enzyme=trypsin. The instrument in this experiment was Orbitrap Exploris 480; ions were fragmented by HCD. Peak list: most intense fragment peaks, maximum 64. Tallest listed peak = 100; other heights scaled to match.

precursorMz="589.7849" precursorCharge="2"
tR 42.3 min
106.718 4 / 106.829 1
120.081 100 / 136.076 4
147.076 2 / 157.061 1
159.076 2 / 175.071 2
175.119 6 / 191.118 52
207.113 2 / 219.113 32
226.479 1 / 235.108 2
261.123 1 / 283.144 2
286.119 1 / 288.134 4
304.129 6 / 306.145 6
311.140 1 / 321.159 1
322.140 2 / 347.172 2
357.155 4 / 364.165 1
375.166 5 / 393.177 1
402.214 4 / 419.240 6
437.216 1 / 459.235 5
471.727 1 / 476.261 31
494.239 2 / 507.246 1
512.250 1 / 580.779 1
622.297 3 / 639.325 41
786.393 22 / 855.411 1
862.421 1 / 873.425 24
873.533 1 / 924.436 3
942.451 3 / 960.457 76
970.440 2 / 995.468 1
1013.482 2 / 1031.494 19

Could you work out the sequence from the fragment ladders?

The neutral mass is 1177.555 Da for the 2+ precursor at m/z 589.7849.

y series, reading in from the C-terminus, initial value water plus a proton (19.018):
y1 175.119: +156.101 = R
y3 419.240: +244.121 = a gap that fits F + P, or L/I + M (order open)
y4 476.261: +57.021 = G
y5 639.325: +163.064 = Y
y6 786.393: +147.068 = F
y7 873.425: +87.032 = S
y8 960.457: +87.032 = S
y9 1031.494: +71.037 = A
Last y ion to whole peptide (MH+): 147.07 = F

From the N-terminus, the b series, with one proton (1.007) as its origin:
b2 219.113: +218.106 = a gap that fits A + F (order open)
b3 306.145: +87.032 = S
b4 393.177: +87.032 = S

The steps fix FASSFYG[244.121 Da]R, where a mass stands for residues that they leave open.

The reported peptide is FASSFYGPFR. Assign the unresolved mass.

- PF: calculated 244.121, observed 244.121
Calculated mass 1177.556 Da; observed 1177.555 Da.

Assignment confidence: confident, 99%
Matched peaks: 120.081 imm. F, 136.076 imm. Y, 147.076 int(SS-CO), 157.061 int(SS-H2O), 159.076 int(AS), 175.071 int(SS), 175.119 y1, 191.118 a2, 207.113 int(SF-CO), 219.113 b2, 235.108 int(SF), 283.144 int(FY-CO), 288.134 b3-H2O, 304.129 int(SSF-H2O), 306.145 b3, 311.140 int(FY), 322.140 int(SSF), 375.166 b4-H2O, 393.177 b4, 402.214 y3-NH3, 419.240 y3, 437.216 y7(2+), 459.235 y4-NH3, 471.727 y8-H2O(2+), 476.261 y4, 507.246 y9-H2O(2+), 580.779 p-H2O(2+), 622.297 y5-NH3, 639.325 y5, 786.393 y6, 855.411 y7-H2O, 873.425 y7, 942.451 y8-H2O, 960.457 y8, 1013.482 y9-H2O, 1031.494 y9